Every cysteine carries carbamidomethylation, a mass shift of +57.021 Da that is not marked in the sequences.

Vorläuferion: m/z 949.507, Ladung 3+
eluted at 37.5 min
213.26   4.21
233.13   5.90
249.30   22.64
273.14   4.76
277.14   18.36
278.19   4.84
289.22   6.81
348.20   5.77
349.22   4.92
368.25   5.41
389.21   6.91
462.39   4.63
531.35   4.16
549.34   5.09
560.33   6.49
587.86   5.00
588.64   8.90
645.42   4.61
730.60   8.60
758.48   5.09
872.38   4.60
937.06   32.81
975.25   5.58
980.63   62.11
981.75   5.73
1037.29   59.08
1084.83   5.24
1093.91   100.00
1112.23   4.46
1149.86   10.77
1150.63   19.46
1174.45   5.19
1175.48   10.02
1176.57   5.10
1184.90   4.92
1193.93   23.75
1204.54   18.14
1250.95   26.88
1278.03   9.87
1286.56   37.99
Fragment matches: 249.30 is a2; 277.14 is b2; 289.22 is y3; 348.20 is b3; 531.35 is b5-18; 549.34 is b5; 560.33 is y6; 587.86 is y12^2+; 758.48 is b7-17; 1149.86 is y23^2+
Best match: LYANSILLSGNEIGRAPPSFADASIAAK [probable, 90%]
Calculated monoisotopic mass: 2845.4974 Da; Intensity explained: 15%; From protein: F-ATPase gamma subunit (CELE_Y69A2AR.18, Q95XJ0); Location: 146-173; Observed mass: 2845.499 Da; Order not fixed by the main ion series: L1-Y2, N4-S5, I6-A16, P17-D22, A23-I25, A26-K28

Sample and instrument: Sampled organism(s): Caenorhabditis elegans. Sample details: strain: N2; genotype: wild type; material: whole worms; time: young adult; extract: amyloid enrichment (water-recovered, NaCl-precipitated insoluble fraction). Proteins were proteolysed with trypsin. Instrument: Orbitrap Fusion Lumos (fragmentation by HCD). MS2 resolution: low (0.5 m/z tolerance).